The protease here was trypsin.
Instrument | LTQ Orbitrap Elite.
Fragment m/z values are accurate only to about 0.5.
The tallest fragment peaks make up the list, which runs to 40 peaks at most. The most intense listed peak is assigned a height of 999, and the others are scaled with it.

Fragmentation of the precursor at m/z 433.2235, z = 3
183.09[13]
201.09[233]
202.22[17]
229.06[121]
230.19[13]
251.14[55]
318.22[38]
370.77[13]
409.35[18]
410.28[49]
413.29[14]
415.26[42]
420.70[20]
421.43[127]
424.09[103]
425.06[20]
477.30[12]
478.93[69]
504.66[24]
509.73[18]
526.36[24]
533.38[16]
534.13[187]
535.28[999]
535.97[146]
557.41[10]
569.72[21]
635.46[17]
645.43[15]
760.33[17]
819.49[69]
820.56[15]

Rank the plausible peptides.
DLLHPSPEEEK[Label:2H(4)]
Est. probability: 99%

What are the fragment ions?
535.28: y9++; 201.09: a2+; 229.06: b2+; 478.93: y8++; 819.49: y7+; 410.28: y7++; 318.22: y5++; 526.36: y9-H2O++; 820.56: y7+ M+1

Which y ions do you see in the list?
y5, y7, y8 and y9.

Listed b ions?
b2.

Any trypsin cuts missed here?
Missed sites: 0.